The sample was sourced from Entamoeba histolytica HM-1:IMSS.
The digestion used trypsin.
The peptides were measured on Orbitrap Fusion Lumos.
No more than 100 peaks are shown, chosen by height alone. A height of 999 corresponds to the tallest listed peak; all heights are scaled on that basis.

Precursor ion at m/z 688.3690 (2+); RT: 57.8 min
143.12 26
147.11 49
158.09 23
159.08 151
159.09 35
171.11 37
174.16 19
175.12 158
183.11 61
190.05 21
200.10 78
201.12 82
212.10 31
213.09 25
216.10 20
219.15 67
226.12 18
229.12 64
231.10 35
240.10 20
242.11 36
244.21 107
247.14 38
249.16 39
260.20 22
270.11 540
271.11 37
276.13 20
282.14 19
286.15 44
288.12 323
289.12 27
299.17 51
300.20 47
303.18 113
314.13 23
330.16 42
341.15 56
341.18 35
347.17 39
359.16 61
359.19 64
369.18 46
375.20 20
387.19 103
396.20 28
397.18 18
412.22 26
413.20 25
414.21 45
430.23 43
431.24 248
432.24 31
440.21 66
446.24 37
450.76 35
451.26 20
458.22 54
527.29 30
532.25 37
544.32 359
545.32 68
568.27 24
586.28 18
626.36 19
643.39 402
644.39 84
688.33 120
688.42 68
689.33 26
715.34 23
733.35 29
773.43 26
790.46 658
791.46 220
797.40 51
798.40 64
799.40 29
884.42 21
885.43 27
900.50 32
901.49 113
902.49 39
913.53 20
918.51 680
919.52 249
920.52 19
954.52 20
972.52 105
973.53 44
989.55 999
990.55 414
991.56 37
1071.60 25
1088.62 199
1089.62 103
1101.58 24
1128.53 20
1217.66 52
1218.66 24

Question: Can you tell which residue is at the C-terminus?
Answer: R, arginine.

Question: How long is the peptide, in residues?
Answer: 12 residues long.

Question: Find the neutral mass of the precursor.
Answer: 1374.723 Da, from (m/z − 1.00728) × 2.

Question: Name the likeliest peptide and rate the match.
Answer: GTEVAQFVIQQR
How sure: almost certain

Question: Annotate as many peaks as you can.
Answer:
| m/z | ion |
|---|---|
| 989.55 | y8 |
| 918.51 | y7 |
| 790.46 | y6 |
| 270.11 | b3-18 |
| 990.55 | y8+i |
| 643.39 | y5 |
| 544.32 | y4 |
| 288.12 | b3 |
| 919.52 | y7+i |
| 431.24 | y3 |
| 791.46 | y6+i |
| 1088.62 | y9 |
| 175.12 | y1 |
| 159.08 | b2 |
| 901.49 | y7-17 |
| 303.18 | y2 |
| 972.52 | y8-17 |
| 387.19 | b4 |
| 1089.62 | y9+i |
| 644.39 | y5+i |
| 201.12 | internal-EV-28 |
| 200.10 | internal-AQ |
| 545.32 | y4+i |
| 219.15 | internal-FV-28 |
| 440.21 | b5-18 |
| 359.19 | a4 |
| 229.12 | internal-EV |
| 458.22 | b5 |
| 1217.66 | y10 |
| 299.17 | internal-VAQ |
| 369.18 | b4-18 |
| 414.21 | y3-17 |
| 973.53 | y8-17+i |
| 286.15 | y2-17 |
| 430.23 | a5 |
| 330.16 | internal-TEV |
| 347.17 | internal-AQF |
| 902.49 | y7-17+i |
| 247.14 | internal-FV |
| 271.11 | b3-18+i |
| 446.24 | internal-VAQF |
| 991.56 | y8+2i |
| 171.11 | internal-VA |
| 231.10 | internal-TE |
| 432.24 | y3+i |
| 527.29 | y4-17 |
| 733.35 | b7 |
| 289.12 | b3+i |
| 143.12 | internal-VA-28 |
| 773.43 | y6-17 |
| 1071.60 | y9-17 |
| 213.09 | internal-TE-18 |
| 568.27 | b6-18 |
| 1218.66 | y10+i |
| 715.34 | b7-18 |
| 158.09 | y1-17 |
| 375.20 | internal-QFV |
| 276.13 | internal-QF |
| 626.36 | y5-17 |
| 920.52 | y7+2i |
| 586.28 | b6 |

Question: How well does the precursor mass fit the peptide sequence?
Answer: Theoretical m/z 688.3701; mass error -1.5 ppm.

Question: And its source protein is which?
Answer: Aminopeptidase (EHI_008380, C4M0L4), residues 592 to 603.